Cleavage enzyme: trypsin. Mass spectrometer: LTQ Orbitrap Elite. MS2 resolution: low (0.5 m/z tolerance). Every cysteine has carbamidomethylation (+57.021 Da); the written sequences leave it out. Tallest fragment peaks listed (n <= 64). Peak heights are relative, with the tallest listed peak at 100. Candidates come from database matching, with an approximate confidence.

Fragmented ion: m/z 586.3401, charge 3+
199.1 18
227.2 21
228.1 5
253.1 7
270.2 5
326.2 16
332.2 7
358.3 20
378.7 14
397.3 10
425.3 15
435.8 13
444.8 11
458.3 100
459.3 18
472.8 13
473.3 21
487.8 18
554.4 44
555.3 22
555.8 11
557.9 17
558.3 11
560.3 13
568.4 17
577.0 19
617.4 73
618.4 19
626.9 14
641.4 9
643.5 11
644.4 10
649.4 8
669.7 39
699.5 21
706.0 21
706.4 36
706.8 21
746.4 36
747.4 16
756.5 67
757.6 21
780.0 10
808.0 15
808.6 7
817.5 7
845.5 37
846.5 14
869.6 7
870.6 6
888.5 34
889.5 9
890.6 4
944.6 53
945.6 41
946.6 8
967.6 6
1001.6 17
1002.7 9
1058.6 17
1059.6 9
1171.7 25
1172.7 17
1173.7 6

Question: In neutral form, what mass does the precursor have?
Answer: M = (m/z − 1.00728) × 3 = 1755.998 Da.

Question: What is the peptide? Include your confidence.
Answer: IRFPESSAIGIKPVSR - 99%

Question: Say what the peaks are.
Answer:
- 253.1: b2-17
- 270.2: b2
- 378.7: y7^2+
- 435.8: y8^2+ or b8-18^2+
- 444.8: b8^2+
- 458.3: y4
- 459.3: y4 13C
- 557.9: y11^2+
- 568.4: y5-18
- 641.4: b12-18^2+
- 643.5: b5
- 699.5: y6
- 756.5: y7
- 757.6: y7 13C
- 817.5: b7
- 869.6: y8
- 888.5: b8
- 889.5: b8 13C
- 1001.6: b9
- 1002.7: b9 13C
- 1058.6: b10
- 1059.6: b10 13C
- 1171.7: b11
- 1172.7: b11 13C

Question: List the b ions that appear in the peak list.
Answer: b2, b5, b7, b8, b9, b10 and b11.

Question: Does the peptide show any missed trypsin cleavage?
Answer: The number of missed sites is 1: after R2.

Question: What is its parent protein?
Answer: Isocitrate dehydrogenase [NADP] (BAE27_13935, A0A1E7YJJ6), residues 181 to 196; the same sequence is also encoded elsewhere (other genes: 1).